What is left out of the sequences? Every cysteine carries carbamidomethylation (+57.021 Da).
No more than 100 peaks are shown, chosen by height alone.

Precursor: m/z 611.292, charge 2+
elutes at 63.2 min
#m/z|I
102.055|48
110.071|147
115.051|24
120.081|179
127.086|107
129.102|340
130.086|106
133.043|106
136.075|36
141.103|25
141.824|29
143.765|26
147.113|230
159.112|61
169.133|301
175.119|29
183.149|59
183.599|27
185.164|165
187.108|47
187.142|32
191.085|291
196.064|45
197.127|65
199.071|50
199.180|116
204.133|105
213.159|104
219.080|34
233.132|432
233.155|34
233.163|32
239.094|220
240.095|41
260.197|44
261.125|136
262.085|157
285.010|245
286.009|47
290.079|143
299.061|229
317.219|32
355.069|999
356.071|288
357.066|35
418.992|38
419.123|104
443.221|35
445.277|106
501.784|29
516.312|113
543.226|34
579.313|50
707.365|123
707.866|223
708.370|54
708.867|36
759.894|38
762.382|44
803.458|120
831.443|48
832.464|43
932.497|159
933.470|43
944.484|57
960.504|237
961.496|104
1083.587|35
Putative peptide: CEESSLAGALGK (99%)
Formula: C49H84N14O20S | Monoisotopic mass: 1220.5707 Da | From protein: Nucleolar protein 11 (Nol11, Q8BJW5) | Position in protein: 333-344 | Species: Mus musculus | Precursor neutral mass: 1220.569 Da
Assignments: 147.113 y1, 204.133 y2, 317.219 y3, 445.277 y5, 516.312 y6, 803.458 y9, 932.497 y10, 290.079 b2, 419.123 b3, 129.102 y1-H2O, 130.086 y1-NH3, 187.108 y2-NH3, 133.043 a1, 262.085 a2, 102.055 immonium E

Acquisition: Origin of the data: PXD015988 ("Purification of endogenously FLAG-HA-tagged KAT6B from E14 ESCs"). The sample was obtained from Mus musculus. Sample conditions: strain: E14 embryonic stem cells; material: nuclear extract; genotype: endogenous N-terminal FLAG-HA-tagged Kat6b; treatment: FLAG affinity purification, bait KAT6B; extract: anti-FLAG pull-down eluate, in-gel trypsin digest. Enzymatic digestion was performed using trypsin. For these measurements the instrument was Orbitrap Fusion Lumos and fragmentation was done by HCD.